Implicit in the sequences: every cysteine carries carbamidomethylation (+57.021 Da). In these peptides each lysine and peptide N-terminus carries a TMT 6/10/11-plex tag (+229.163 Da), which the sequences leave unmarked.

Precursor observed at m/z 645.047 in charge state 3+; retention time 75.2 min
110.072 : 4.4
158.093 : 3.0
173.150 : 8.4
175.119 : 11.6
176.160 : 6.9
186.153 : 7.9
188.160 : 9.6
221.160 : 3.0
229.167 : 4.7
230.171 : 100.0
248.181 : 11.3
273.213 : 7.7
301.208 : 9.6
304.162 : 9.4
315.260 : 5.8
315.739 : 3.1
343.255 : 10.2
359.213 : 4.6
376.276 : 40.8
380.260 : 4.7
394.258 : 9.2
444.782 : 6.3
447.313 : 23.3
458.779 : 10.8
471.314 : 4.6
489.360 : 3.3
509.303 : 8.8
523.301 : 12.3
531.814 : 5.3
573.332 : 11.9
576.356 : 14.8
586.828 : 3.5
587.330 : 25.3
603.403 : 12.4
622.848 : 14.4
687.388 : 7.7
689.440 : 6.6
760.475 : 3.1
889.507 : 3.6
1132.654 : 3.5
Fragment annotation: 376.276: y1 | 447.313: y2 | 576.356: y3 | 689.440: y4 | 760.475: y5 | 301.208: b1 | 394.258: b3 2+ | 458.779: b4 2+ | 523.301: b5 2+ | 587.330: b6 2+ | 622.848: b7 2+ | 273.213: a1 | 230.171: intact tag
Leading candidate: AKEEEQALEAK - 99%
Modified residues: only the fixed ones
Intensity explained: 61%
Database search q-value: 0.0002
Measured neutral mass: 1932.119 Da
Residues the ladder does not order: K2-E3

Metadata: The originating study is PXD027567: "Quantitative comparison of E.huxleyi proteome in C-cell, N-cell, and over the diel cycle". The biological source of the sample is Emiliania huxleyi. Proteins were proteolysed with trypsin. Spectra were acquired by HCD fragmentation; the instrument was Q Exactive HF.